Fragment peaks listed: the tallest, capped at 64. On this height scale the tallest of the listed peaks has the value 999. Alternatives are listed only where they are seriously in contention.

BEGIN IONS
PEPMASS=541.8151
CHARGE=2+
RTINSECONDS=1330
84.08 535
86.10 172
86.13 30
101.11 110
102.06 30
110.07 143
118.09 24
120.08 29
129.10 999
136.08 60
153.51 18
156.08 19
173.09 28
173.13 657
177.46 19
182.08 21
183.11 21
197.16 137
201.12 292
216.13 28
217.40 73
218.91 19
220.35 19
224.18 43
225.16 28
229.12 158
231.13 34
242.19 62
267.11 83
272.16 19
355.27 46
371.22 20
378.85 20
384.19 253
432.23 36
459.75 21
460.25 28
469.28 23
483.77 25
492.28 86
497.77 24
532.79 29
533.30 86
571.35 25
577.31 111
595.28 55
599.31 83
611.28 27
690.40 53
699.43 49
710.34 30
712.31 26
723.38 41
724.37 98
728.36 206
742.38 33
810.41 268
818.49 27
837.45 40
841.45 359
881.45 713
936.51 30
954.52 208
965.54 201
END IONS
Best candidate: KLIESKHEV
Probability: 99%
PTMs: none; Calculated monoisotopic mass: 1081.6132 Da; Error: +2.3 ppm; Bonds covered: 7 of 8; From protein: Ubiquitin-conjugating enzyme E2 H (UBE2H, P62256); Location: 17-25; Species: Homo sapiens; Order not shown by the fragments: H7-E8
Peak assignments:
84.08: imm(K-NH3)
86.10: imm(L/I)
101.11: a1
102.06: imm(E)
110.07: imm(H)
118.09: y1
224.18: b2-H2O
225.16: b2-NH3
229.12: y2-H2O
242.19: b2
355.27: b3
384.19: y3
533.30: parent-NH3²⁺
571.35: b5
599.31: y5
699.43: b6
710.34: y6-H2O
728.36: y6
818.49: b7-H2O
841.45: y7
936.51: y8-H2O
954.52: y8
965.54: b8

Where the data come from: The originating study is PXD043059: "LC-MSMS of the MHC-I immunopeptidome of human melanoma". This sample is of Homo sapiens origin. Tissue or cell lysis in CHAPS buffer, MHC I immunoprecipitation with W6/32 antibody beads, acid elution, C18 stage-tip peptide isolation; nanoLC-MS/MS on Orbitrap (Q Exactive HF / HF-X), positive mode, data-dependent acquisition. The workflow contained no protease digestion step.